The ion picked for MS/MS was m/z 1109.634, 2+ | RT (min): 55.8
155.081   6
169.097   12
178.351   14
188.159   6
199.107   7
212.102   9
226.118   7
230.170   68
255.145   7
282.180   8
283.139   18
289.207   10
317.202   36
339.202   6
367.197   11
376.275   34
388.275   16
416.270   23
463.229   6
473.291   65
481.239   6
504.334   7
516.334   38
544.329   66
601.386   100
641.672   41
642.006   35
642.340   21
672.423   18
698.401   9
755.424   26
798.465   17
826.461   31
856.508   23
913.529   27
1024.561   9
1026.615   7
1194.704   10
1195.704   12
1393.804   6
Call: [TMT6plex]-SVGAPGGAPTPALGPSAPQK[TMT6plex]
P(correct): 99%
Competing matches: none in contention
Modifications: a TMT 6/10/11-plex tag on the N-terminus and a TMT 6/10/11-plex tag on K20
Matched intensity: 85%
Protein match: NHS-like protein 3 (NHSL3, Q9P206)
Organism: Homo sapiens
Measured neutral mass: 2217.253 Da
Peak labels: 601.386: y3, 230.170: intact tag, 544.329: b4, 473.291: b3, 516.334: a4, 317.202: b1, 376.275: y1, 826.461: b8, 913.529: y7, 755.424: b7, 856.508: y6, 416.270: b2, 672.423: y4, 283.139: int GAPG, 798.465: a8, 388.275: a2, 1195.704: y10 13C, 169.097: int AP, 367.197: int APTP, 289.207: a1, 1194.704: y10, 698.401: b6, 1024.561: b10, 212.102: int PGG, 282.180: int PAL, 1026.615: y8, 226.118: int PQ, 199.107: int PT, 504.334: y2, 481.239: int PSAPQ, 339.202: int PALG, 155.081: int PG

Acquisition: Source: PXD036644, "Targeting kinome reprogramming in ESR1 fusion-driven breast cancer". The study covers Homo sapiens and Mus musculus. Sample details: material: patient-derived xenograft tumor; clinical group: ER-positive breast cancer; fraction: 05. Proteolysis was carried out with trypsin. MS2 spectra: HCD, acquired on LTQ Orbitrap.